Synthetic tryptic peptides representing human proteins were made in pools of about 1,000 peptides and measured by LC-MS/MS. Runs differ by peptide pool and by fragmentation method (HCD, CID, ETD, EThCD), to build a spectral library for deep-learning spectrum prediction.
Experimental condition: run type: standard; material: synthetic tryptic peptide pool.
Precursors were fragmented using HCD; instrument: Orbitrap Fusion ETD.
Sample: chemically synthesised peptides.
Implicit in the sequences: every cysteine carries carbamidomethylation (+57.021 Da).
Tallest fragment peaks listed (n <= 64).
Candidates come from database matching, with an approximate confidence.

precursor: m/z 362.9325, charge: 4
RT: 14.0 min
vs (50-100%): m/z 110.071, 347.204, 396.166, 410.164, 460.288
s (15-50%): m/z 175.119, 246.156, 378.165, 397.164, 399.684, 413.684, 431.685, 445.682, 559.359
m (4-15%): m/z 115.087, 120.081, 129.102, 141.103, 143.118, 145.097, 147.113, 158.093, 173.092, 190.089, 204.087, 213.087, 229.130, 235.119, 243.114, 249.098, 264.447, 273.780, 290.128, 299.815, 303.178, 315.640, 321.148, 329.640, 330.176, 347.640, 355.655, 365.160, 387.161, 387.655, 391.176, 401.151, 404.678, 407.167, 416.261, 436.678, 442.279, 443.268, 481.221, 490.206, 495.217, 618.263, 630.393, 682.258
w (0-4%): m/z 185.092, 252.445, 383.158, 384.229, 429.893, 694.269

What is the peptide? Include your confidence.
PDGHM[Oxidation]QHAVLTAR
Posterior probability: 99%

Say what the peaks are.
- 110.071: Imm-H
- 145.097: TA-28 internal
- 158.093: y(1)-17
- 173.092: TA internal
- 175.119: y(1)
- 185.092: a(2)
- 204.087: b(4)(2+)
- 213.087: b(2)
- 229.130: y(2)-17
- 246.156: y(2)
- 273.780: b(7)(3+)
- 330.176: y(3)-17
- 347.204: y(3)
- 384.229: y(7)(2+)
- 407.167: b(4)
- 410.164: b(7)(2+)
- 436.678: b(8)-18(2+)
- 442.279: y(4)-18
- 445.682: b(8)(2+)
- 460.288: y(4)
- 490.206: b(5)-64
- 495.217: b(9)(2+)
- 559.359: y(5)
- 618.263: b(6)-64
- 630.393: y(6)
- 682.258: b(6)

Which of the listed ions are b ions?
b2, b4, b6, b7, b8 and b9.

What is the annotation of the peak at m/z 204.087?
m/z: 204.087 | Ion: b(4)(2+) | Description: the first 4 residues (PDGH), charge 2+

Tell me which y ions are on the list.
y1, y2, y3, y4, y5, y6 and y7.

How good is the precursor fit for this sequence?
+1.3 ppm, based on a calculated m/z of 362.9320.